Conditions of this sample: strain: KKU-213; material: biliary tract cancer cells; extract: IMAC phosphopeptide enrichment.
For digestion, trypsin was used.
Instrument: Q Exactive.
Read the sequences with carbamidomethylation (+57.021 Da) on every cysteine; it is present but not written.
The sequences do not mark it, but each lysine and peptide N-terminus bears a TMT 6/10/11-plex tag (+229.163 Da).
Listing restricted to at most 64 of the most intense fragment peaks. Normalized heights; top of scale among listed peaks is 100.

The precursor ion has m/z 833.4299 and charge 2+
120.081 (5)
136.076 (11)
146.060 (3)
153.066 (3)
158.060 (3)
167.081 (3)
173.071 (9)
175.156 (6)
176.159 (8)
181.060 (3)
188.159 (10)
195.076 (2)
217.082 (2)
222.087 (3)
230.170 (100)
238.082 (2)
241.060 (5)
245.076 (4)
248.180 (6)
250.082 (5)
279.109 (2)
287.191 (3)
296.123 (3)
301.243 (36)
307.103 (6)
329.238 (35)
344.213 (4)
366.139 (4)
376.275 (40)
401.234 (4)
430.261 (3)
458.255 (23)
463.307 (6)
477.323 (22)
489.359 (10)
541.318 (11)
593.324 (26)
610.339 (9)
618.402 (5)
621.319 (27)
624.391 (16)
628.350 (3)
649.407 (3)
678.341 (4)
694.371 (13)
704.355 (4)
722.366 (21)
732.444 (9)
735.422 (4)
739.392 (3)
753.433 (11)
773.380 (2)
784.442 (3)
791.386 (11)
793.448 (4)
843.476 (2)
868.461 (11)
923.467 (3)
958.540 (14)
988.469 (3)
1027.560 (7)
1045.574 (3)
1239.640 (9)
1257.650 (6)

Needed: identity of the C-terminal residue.
K = lysine.

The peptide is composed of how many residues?
The peptide is 10 residues long.

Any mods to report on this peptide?
Yes, phosphorylation on S4.

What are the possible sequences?
VPDS(ph)PENELK [99%]

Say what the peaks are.
376.275,y_1
489.359,y_2
618.402,y_3
732.444,y_4
958.540,y_6
329.238,b_1
541.318,b_3
843.476,y_5-H2O
1027.560,y_7-H3PO4
1239.640,y_9-H3PO4
610.339,b_4-H3PO4
301.243,a_1
784.442,p-H3PO4^2+
230.170,intact tag

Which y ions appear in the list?
y1, y2, y3, y4 and y6.